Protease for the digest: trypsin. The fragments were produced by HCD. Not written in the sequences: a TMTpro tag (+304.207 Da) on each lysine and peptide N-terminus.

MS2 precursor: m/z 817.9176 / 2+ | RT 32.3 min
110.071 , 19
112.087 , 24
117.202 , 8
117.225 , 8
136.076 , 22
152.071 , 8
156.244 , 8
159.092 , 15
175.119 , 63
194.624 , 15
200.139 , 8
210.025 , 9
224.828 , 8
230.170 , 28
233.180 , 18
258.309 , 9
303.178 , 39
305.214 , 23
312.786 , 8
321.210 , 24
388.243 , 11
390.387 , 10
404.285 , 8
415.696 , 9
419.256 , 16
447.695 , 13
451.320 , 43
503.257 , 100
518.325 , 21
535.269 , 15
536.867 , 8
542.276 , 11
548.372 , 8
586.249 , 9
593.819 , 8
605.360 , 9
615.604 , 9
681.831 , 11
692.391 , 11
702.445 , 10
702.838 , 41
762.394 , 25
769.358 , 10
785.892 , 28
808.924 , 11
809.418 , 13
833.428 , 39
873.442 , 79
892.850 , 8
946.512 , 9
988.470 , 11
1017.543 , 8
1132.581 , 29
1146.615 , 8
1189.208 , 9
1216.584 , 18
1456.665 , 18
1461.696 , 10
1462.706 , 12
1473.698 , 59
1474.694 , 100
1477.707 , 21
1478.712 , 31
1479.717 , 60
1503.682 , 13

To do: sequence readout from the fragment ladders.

For the precursor at m/z 817.9176 in charge state 2+, the neutral mass is 1633.821 Da.

The y-ion series, read from the C-terminus, with a start of 19.018 (water plus a proton):
y1 175.119: +156.101 = R
y2 303.178: +128.059 = Q
y4 503.257: +200.079 = maybe A + E, or C + P; order not shown
y 873.442: +370.185 = residues left unassigned
y 988.470: +115.028 = D
y 1216.584: +228.114 = maybe D + L/I, or E + V; order not shown
Final y -> MH+: 418.24 = N with the terminal +304.21

b series, N-terminal end first, starting from the mass of a proton (1.007):
b1 419.256: +418.249 = N with the terminal +304.21
b2 518.325: +99.069 = V
b4 762.394: +244.069 = maybe D + E, or M(+15.99) + P; order not shown
b5 833.428: +71.034 = A
b6 946.512: +113.084 = L/I
b7 1017.543: +71.031 = A
b8 1132.581: +115.038 = D

Between the cleavages of b 518.325 and y 988.470, by the precursor mass: 129.04 = perhaps E

From these steps alone: NV[gap 129.04]DALAD[gap 200.079]QR. L is written for L/I.

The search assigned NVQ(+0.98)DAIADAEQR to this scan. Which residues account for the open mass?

129.04: Q(+0.98), 129.043 by calculation
200.079: AE, 200.080 by calculation
The peptide's calculated mass is 1633.823 Da.

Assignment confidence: 99%
Fragment assignments: 112.087 (Imm-R-NH3), 175.119 (y(1)), 303.178 (y(2)), 305.214 (intact tag), 419.256 (b(1)), 503.257 (y(4)), 518.325 (b(2)), 762.394 (b(4)), 833.428 (b(5)), 873.442 (y(8)), 946.512 (b(6)), 988.470 (y(9)), 1017.543 (b(7)), 1132.581 (b(8)), 1216.584 (y(11))